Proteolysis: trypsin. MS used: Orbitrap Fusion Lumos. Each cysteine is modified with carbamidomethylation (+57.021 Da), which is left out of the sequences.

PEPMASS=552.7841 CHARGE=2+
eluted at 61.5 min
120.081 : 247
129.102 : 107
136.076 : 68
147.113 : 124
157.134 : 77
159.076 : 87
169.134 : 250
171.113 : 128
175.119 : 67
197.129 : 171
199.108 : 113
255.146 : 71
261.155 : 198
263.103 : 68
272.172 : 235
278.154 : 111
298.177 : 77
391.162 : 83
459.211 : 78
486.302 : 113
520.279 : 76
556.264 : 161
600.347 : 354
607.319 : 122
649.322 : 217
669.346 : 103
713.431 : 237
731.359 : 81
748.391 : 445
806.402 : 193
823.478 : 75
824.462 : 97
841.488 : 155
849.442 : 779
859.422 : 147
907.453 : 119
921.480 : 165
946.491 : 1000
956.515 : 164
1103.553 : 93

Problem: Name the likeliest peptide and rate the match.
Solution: SAPTVEEIMK
Probability correct: 99%

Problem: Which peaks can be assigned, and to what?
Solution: y1 (147.113), y2 (278.154), y4 (520.279), y5 (649.322), y6 (748.391), y7 (849.442), y8 (946.491), b2 (159.076), y1-18 (129.102), y6-17 (731.359), int(PT-28) (171.113), int(PT) (199.108), int(PTV) (298.177), int(TVEE) (459.211), int(PTVEE) (556.264), int(PTVEEI) (669.346)